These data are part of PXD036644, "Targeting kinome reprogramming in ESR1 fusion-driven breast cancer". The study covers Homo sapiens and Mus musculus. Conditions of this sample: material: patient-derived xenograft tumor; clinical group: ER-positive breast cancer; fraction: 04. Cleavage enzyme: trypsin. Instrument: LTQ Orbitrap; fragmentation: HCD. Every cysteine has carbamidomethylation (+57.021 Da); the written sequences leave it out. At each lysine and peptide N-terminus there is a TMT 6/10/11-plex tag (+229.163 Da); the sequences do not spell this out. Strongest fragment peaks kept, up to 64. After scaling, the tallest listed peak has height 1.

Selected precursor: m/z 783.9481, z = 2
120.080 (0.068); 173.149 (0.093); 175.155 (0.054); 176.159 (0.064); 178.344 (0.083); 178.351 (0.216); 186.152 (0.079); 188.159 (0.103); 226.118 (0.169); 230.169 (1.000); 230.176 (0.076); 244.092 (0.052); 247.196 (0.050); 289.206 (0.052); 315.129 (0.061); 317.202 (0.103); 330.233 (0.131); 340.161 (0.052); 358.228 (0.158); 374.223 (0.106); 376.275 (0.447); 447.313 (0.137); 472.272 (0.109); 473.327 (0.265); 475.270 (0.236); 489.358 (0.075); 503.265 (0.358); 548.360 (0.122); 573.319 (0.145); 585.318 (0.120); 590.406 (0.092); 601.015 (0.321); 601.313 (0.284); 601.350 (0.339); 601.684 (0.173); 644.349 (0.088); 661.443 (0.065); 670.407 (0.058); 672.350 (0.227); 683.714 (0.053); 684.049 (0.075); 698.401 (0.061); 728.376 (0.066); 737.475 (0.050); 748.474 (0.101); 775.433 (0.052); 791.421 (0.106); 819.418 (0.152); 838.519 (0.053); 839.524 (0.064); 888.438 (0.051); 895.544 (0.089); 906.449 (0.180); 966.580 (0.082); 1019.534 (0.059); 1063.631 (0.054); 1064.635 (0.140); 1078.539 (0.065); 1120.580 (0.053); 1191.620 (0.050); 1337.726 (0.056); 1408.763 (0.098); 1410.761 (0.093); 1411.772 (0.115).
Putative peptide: QNEAFSLTAK (prob. 0.99)
Modified residues: only the fixed ones
Molecular formula: C64[13C]8H117N15[15N]2O21
Calculated monoisotopic mass: 1565.8819 Da
Precursor error: -0.2 ppm
Cleavages seen: 9 of 9
Protein match: Complement C3 (C3, P01027)
Protein positions: 1326-1335
Protein's organism: Mus musculus
Neutral mass: 1565.882 Da
Order taken from the database: none
Identified fragments: 120.080 imm. F, 230.169 whole tag, 315.129 internal NEA, 330.233 a1, 358.228 b1, 376.275 y1, 447.313 y2, 472.272 b2, 548.360 y3, 573.319 a3, 601.313 b3, 661.443 y4, 672.350 b4, 748.474 y5, 775.433 prec-NH3²⁺, 791.421 a5, 819.418 b5, 888.438 b6-H2O, 895.544 y6, 906.449 b6, 966.580 y7, 1019.534 b7, 1120.580 b8, 1191.620 b9
Probable second peptide in the scan: SGEPQTFTLK [z=2] - 374.223 b2, 489.358 y2, 503.265 b3, 590.406 y3, 728.376 b5, 737.475 y4, 838.519 y5, 1063.631 y7